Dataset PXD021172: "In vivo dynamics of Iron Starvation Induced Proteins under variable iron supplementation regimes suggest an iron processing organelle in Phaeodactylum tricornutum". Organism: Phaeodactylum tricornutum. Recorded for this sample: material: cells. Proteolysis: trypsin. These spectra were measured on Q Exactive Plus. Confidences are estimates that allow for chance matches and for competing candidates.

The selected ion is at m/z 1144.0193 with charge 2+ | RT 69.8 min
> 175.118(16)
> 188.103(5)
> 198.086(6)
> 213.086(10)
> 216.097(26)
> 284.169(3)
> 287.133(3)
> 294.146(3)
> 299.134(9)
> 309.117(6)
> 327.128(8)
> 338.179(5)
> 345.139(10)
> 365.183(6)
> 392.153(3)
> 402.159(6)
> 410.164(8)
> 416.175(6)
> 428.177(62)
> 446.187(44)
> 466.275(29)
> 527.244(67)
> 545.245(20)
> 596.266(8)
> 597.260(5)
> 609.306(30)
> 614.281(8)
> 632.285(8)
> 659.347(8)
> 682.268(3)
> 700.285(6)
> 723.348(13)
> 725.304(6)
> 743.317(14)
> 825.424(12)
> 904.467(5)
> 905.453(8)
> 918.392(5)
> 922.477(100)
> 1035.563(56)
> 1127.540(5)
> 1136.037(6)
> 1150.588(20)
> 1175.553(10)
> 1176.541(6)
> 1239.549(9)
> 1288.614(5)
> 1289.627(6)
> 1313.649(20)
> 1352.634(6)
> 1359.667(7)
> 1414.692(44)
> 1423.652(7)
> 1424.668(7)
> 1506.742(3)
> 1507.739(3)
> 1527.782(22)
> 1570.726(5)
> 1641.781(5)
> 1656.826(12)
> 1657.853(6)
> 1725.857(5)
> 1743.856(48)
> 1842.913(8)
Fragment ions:
* 294.146 = y2
* 365.183 = y3
* 609.306 = y5
* 723.348 = y6
* 1239.549 = y10
* 1352.634 = y11
* 1423.652 = y12
* 1570.726 = y13
* 1641.781 = y14
* 216.097 = b2
* 287.133 = b3
* 416.175 = b4
* 659.347 = y6-CH4SO
* 1175.553 = y10-CH4SO
* 1359.667 = y12-CH4SO
* 1506.742 = y13-CH4SO
* 198.086 = b2-H2O
* 700.285 = b7-NH3
* 918.392 = b9-NH3
* 188.103 = a2
* 1424.668 = y12 isotope
* 1507.739 = y13-CH4SO isotope
Sequence: NTAEETAFAIC[+57.0215]ENINPFAM[+15.9949]K [secure, 99%]
Modified residues: carbamidomethylation on C11 and oxidation on M19
Formula: C98H151N25O34S2
Precursor mass error: -2.5 ppm
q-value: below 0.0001
Protein: ABC transporter domain-containing protein (PHATRDRAFT_27838, B7G0T6)
Organism: Phaeodactylum tricornutum
Stretches of unproven order: N1-T2, E5-T6, C11-I14, P16-F17, M19-K20